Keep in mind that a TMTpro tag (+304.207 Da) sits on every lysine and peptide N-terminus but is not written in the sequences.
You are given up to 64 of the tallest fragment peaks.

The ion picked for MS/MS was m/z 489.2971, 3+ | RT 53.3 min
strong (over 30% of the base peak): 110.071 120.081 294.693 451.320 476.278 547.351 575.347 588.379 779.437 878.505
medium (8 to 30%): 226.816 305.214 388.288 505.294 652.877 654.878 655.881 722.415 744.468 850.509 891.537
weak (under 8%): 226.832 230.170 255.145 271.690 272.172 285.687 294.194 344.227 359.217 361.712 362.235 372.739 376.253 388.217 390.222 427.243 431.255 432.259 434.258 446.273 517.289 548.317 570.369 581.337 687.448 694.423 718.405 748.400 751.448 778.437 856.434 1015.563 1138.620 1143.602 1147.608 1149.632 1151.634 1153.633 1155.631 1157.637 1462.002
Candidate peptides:
* GGGVFGVHK (firm, 99%)
Mods: only the fixed ones
Molecular formula: C55[13C]14H110N14[15N]4O16
Calculated mass: 1464.8698 Da
Precursor error: -0.2 ppm
Backbone bonds with an ion: 7 of 8
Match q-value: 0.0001
Species: Bdellovibrio bacteriovorus
Residues the ladder does not order: none
Fragment assignments:
* 451.320 = y(1)
* 588.379 = y(2)
* 294.693 = y(2)++
* 687.448 = y(3)
* 344.227 = y(3)++
* 744.468 = y(4)
* 372.739 = y(4)++
* 891.537 = y(5)
* 446.273 = y(5)++
* 362.235 = b(1)
* 476.278 = b(3)
* 575.347 = b(4)
* 722.415 = b(5)
* 779.437 = b(6)
* 878.505 = b(7)
* 1015.563 = b(8)
* 570.369 = y(2)-H2O
* 547.351 = a(4)
* 694.423 = a(5)
* 850.509 = a(7)
* 110.071 = H immonium
* 120.081 = F immonium
* 305.214 = tag ion

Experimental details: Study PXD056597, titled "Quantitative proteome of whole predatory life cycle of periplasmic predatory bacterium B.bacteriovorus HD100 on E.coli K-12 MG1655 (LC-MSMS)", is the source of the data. The sample was sourced from Bdellovibrio bacteriovorus HD100. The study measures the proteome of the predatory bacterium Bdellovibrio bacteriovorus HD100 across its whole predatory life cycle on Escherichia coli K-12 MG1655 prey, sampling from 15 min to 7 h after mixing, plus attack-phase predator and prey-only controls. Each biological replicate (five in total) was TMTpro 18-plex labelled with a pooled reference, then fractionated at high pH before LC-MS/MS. Experimental condition: strain: HD100 and K-12 MG1655; material: cell pellet; genotype: wild type; medium: Ca/HEPES buffer. The protein sample was treated with trypsin for digestion. Analysis was carried out on Orbitrap Fusion Lumos.